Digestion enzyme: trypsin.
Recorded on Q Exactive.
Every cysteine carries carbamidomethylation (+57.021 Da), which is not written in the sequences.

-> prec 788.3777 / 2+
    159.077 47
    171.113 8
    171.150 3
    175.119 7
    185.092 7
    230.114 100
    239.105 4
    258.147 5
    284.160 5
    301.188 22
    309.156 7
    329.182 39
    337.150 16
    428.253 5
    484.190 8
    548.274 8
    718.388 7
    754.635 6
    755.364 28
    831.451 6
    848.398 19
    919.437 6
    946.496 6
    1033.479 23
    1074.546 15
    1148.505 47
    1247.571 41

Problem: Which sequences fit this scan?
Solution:
1. SAAVVDNADEEQSLK (prob. 99%)

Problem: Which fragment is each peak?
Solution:
| m/z | ion |
|---|---|
| 159.077 | b2 |
| 171.113 | int(AV) |
| 230.114 | b3 |
| 301.188 | a4 |
| 329.182 | b4 |
| 428.253 | b5 |
| 848.398 | y7 |
| 919.437 | y8 |
| 1033.479 | y9 |
| 1148.505 | y10 |
| 1247.571 | y11 |

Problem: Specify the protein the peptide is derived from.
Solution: Uncharacterized protein (THAPSDRAFT_25294, B8CEA8, Thalassiosira pseudonana), residues 272 to 286.